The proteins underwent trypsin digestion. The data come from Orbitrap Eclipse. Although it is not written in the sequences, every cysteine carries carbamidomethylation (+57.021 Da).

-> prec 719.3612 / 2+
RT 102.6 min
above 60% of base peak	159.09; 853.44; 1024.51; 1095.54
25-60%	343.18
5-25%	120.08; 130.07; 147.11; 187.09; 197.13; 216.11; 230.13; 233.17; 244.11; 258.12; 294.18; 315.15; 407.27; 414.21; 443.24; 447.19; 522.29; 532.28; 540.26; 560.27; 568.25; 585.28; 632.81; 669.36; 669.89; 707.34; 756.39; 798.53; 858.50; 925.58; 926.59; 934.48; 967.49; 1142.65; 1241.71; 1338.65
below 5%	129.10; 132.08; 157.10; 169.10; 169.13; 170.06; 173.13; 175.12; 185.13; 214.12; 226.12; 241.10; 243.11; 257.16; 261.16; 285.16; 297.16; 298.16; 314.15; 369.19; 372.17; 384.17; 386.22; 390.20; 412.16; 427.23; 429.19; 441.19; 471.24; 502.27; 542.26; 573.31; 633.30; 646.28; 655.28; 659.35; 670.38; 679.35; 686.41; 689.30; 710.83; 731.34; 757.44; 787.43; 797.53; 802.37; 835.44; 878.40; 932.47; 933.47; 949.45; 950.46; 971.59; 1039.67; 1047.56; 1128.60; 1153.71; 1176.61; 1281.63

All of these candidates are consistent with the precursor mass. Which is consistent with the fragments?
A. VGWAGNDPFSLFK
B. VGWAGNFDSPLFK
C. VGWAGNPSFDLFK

The answer is C.

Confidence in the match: very strong
Ion assignments: 120.08 is imm(F); 129.10 is a2; 147.11 is y1; 157.10 is b2; 159.09 is imm(W); 216.11 is internal GW-28; 230.13 is internal WA-28; 233.17 is internal LF-28; 243.11 is internal AGN; 244.11 is internal GW; 258.12 is internal WA; 261.16 is internal LF; 294.18 is y2; 315.15 is internal GWA; 343.18 is b3; 372.17 is internal GWAG; 386.22 is a4; 407.27 is y3; 414.21 is b4; 427.23 is y7^2; 429.19 is internal WAGN; 443.24 is a5; 447.19 is internal PSFD; 471.24 is b5; 522.29 is y4; 560.27 is internal PSFDL; 568.25 is b6-17; 585.28 is b6; 632.81 is y11-17^2; 669.36 is y5; 707.34 is internal PSFDLF; 756.39 is y6; 835.44 is y7-18; 853.44 is y7; 950.46 is y8-17; 967.49 is y8; 1024.51 is y9; 1095.54 is y10; 1281.63 is y11; 1338.65 is y12